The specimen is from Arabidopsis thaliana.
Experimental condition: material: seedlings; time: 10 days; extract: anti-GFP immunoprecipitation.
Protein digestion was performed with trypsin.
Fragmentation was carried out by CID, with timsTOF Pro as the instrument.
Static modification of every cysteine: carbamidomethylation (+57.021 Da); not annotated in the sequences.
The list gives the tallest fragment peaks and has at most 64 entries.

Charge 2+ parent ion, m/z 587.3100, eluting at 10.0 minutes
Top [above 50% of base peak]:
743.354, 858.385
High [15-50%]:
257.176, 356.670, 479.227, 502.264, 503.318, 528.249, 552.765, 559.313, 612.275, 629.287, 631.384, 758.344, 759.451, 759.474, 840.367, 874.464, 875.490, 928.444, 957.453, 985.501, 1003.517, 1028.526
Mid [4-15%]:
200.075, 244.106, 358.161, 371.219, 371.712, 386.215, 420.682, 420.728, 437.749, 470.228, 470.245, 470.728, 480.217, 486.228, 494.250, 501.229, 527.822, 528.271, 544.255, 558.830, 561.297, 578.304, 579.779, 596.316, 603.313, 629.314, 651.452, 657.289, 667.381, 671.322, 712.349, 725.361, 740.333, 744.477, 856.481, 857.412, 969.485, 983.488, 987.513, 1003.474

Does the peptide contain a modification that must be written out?
The answer is no.

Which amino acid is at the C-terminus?
Lysine (K)

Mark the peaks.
{"503.318": "y4+", "631.384": "y5+ +Q", "759.451": "y6+ +Q", "874.464": "y7+ +D", "1003.517": "y8+ +E", "502.264": "y8++", "928.444": "b8+", "371.219": "y6-H2O++", "371.712": "y6-NH3++", "985.501": "y8-H2O+", "578.304": "prec-H2O++"}

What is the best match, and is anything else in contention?
GLEDQQKEVK - 0.99